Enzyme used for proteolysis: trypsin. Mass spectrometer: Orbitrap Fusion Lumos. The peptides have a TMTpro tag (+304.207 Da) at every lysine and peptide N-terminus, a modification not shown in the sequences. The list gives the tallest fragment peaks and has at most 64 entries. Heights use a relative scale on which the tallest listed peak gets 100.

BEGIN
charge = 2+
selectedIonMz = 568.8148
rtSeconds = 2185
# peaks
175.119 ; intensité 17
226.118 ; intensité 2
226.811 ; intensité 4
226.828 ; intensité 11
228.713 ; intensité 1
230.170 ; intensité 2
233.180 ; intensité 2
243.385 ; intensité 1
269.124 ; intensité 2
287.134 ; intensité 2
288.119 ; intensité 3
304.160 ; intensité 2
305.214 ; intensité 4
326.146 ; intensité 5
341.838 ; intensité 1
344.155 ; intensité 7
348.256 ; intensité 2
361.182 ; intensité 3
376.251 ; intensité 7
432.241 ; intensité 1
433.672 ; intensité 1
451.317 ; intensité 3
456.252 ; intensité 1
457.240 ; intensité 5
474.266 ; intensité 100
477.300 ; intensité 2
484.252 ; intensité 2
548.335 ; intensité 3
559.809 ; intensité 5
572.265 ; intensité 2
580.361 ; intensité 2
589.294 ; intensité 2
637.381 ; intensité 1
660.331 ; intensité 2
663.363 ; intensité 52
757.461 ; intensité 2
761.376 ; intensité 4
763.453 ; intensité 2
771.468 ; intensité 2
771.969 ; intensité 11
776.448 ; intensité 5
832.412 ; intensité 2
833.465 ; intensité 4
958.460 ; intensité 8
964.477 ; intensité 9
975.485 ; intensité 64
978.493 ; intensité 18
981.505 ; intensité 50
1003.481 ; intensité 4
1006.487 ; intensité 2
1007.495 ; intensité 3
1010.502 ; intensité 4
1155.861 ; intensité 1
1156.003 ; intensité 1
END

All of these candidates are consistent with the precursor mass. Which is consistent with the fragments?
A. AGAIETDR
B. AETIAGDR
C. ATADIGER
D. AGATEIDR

C, namely ATADIGER.

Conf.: firm, 99%
Fragment annotation: [(175.119, "y1"), (287.134, "y2-17"), (288.119, "internal TAD"), (304.160, "y2"), (305.214, "cleaved tag"), (344.155, "y3-17"), (348.256, "a1"), (361.182, "y3"), (376.251, "b1"), (456.252, "y4-18"), (457.240, "y4-17"), (474.266, "y4"), (477.300, "b2"), (548.335, "b3"), (559.809, "precursor-18^2"), (572.265, "y5-17"), (589.294, "y5"), (660.331, "y6"), (663.363, "b4"), (761.376, "y7"), (776.448, "b5"), (833.465, "b6")]